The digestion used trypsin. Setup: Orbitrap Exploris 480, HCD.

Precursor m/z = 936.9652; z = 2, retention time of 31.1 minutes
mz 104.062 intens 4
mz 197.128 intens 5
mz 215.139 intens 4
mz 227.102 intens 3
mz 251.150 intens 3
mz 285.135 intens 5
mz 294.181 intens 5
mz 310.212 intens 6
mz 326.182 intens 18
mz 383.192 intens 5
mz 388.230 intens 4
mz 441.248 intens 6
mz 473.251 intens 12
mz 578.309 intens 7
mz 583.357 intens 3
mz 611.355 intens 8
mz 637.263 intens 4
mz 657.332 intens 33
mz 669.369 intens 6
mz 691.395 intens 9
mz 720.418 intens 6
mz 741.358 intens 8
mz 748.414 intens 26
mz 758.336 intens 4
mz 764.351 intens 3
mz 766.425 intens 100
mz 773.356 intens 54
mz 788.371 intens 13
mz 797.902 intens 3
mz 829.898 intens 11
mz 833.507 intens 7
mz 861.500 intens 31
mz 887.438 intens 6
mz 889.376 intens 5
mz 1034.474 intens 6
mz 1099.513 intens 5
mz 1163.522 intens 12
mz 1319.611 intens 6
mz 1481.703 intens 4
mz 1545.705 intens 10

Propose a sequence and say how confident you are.
ITLPEGVEM[Oxidation]VMPGDNVR
Certainty: firm

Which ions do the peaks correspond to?
773.356 -> y_14^2; 657.332 -> y_6; 788.371 -> y_7; 1163.522 -> y_10; 829.898 -> y_15^2; 1545.705 -> y_14; 741.358 -> y_14-64^2; 1034.474 -> y_9; 887.438 -> y_8; 1319.611 -> y_12; 310.212 -> b_3-18; 1099.513 -> y_10-64; 383.192 -> internal PEGV; 197.128 -> b_2-18; 388.230 -> y_3; 215.139 -> b_2; 1481.703 -> y_14-64; 764.351 -> y_14-18^2; 797.902 -> y_15-64^2

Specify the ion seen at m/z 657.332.
Identity of m/z 657.332: y_6 - the last 6 residues (PGDNVR), charge 1+.

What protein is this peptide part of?
Elongation factor Tu (tuf, A0A1M6M036, Desulfofundulus thermosubterraneus), residues 348 to 364.